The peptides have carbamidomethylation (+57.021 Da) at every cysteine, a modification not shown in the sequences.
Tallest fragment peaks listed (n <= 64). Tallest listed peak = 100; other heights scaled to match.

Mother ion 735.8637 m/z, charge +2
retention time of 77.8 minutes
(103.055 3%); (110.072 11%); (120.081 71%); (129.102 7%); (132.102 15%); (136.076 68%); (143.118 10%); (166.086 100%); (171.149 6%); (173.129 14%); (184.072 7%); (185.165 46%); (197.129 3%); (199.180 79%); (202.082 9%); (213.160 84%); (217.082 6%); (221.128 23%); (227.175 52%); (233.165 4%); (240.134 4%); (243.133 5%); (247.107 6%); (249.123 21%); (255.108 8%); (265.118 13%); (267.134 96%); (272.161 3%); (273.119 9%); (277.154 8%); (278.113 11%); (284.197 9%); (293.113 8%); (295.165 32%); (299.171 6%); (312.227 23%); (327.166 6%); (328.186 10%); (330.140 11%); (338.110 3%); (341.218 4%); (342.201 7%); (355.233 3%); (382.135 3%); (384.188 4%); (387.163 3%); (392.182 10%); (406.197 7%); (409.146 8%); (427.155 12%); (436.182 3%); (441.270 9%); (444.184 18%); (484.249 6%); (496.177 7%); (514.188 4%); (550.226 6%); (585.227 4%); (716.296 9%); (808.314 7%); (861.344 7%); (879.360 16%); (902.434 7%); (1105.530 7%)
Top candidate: ILYGGSANGSNAVTF
Est. probability: 65%
Neutral mass: 1469.713 Da
Peak annotations: 166.09 -> y1, 267.13 -> y2, 227.18 -> b2, 1105.53 -> b12, 249.12 -> y2-H2O, 902.43 -> b10-H2O, 199.18 -> a2, 184.07 -> internal SN-H2O, 202.08 -> internal SN, 255.11 -> internal SAN-H2O, 272.16 -> internal AVT, 273.12 -> internal SAN, 277.15 -> internal LY, 278.11 -> internal YGG, 330.14 -> internal GSAN, 120.08 -> immonium F, 136.08 -> immonium Y

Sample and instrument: Source organism: Saccharomyces cerevisiae. Proteolysis was carried out with trypsin. The mass spectrometer used for acquisition was Q Exactive HF.